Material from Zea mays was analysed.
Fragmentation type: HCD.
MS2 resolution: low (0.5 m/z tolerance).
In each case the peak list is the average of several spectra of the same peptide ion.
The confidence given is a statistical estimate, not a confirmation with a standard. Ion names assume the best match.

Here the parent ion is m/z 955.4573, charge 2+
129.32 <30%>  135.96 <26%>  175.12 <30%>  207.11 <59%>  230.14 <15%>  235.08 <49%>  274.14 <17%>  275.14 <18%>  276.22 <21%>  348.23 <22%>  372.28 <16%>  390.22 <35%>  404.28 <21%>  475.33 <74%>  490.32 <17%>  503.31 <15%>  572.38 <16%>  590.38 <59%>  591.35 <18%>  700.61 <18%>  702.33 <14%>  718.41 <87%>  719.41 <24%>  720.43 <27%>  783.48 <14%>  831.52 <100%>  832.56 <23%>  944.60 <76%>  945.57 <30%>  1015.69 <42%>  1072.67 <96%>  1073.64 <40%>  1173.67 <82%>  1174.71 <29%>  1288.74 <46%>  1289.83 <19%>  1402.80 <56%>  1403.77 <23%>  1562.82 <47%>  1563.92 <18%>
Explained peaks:
| m/z | ion |
|---|---|
| 175.12 | y1 +R |
| 276.22 | y2 +T |
| 404.28 | y3 +Q |
| 475.33 | y4 +A |
| 590.38 | y5 +D |
| 718.41 | y6 +Q |
| 831.52 | y7 +L |
| 944.60 | y8 +L |
| 1015.69 | y9 +A |
| 1072.67 | y10 +G |
| 1173.67 | y11 +T |
| 1288.74 | y12 +D |
| 1402.80 | y13 +N |
| 702.33 | y13 2+ |
| 1562.82 | y14 +C[Carbamidomethyl] |
| 235.08 | b2 +SF |
| 348.23 | b3 +I |
| 572.38 | y5-H2O |
| 490.32 | b4-H2O |
| 720.43 | b6-NH3 |
| 207.11 | a2 |
| 591.35 | y5 iso1 |
| 832.56 | y7 iso1 |
| 945.57 | y8 iso1 |
| 1073.64 | y10 iso1 |
| 1174.71 | y11 iso1 |
| 1289.83 | y12 iso1 |
| 1403.77 | y13 iso1 |
| 1563.92 | y14 iso1 |
Candidate: SFIC[Carbamidomethyl]NDTGALLQDAQTR (prob. 99%)
Chemical formula: C79H128N24O29S
Calculated monoisotopic mass: 1908.9000 Da
Share of listed intensity explained: 85%